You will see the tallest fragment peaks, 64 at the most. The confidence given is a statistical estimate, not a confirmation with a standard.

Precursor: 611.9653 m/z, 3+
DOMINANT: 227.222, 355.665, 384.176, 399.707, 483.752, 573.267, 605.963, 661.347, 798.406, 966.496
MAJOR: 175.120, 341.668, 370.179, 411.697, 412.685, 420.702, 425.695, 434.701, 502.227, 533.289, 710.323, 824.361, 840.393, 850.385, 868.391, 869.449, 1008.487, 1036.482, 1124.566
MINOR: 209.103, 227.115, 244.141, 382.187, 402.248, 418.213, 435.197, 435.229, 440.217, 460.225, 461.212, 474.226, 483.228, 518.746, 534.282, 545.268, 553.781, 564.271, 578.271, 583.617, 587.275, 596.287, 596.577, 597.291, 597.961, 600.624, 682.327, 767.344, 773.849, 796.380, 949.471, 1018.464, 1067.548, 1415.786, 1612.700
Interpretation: SREEAHGTPAHQMNLR - 0.99
PTMs: none
Formula: C74H120N28O25S
Calculated mass: 1832.8700 Da
Mass error: +2.2 ppm
Explained intensity: 73%
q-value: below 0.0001
Protein match: Fermitin family homolog 2 (fermt2, F1Q8X5)
Observed mass: 1832.874 Da
Residues the ladder does not order: S1-R2
Identified fragments: 175.12: y1 +R; 402.25: y3 +NL; 533.29: y4 +M; 661.35: y5 +Q; 798.41: y6 +H; 399.71: y6++; 869.45: y7 +A; 435.23: y7++; 966.50: y8 +P; 483.75: y8++; 1067.55: y9 +T; 534.28: y9++; 1124.57: y10 +G; 244.14: b2 +SR; 502.23: b4 +EE; 573.27: b5 +A; 710.32: b6 +H; 355.67: b6++; 767.34: b7 +G; 384.18: b7++; 868.39: b8 +T; 434.70: b8++; 483.23: b9++ +P; 1036.48: b10 +A; 518.75: b10++; 587.28: b11++ +H; 773.85: b14++ +QMN; 949.47: y8-NH3; 553.78: y10-H2O++; 227.12: b2-NH3; 850.39: b8-H2O; 425.70: b8-H2O++; 474.23: b9-H2O++; 578.27: b11-H2O++; 545.27: a5; 682.33: a6; 1008.49: a10; 605.96: precursor-H2O+++; 209.10: AH internal

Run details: The biological material was derived from Danio rerio. The peptides result from digestion with trypsin. Fragmentation was done with HCD.